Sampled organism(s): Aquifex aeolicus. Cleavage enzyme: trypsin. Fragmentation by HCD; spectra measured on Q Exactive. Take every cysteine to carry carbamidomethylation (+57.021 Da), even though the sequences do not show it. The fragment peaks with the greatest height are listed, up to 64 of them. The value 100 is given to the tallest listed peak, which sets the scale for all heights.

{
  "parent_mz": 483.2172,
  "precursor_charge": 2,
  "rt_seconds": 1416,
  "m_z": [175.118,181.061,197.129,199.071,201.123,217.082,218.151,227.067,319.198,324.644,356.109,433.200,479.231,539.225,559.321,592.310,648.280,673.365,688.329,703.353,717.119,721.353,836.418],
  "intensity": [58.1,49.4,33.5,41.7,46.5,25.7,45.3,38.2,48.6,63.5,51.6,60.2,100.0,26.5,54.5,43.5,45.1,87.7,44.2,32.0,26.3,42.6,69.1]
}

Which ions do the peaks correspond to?
y2 = 218.151, y3 = 319.198, y4 = 479.231, y5 = 592.310, y6 = 721.353, y2-NH3 = 201.123, y6-H2O = 703.353, b2-H2O = 227.067, b3-H2O = 356.109, a2 = 217.082

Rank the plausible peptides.
1. EDELCTAK - near certain, 99%

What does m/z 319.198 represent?
It is y3 at m/z 319.198: the last 3 residues (TAK), charge 1+.

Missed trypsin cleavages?
No, none.

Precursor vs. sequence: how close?
The error is +2.8 ppm relative to the theoretical m/z of 483.2159.

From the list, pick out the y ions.
y2, y3, y4, y5 and y6.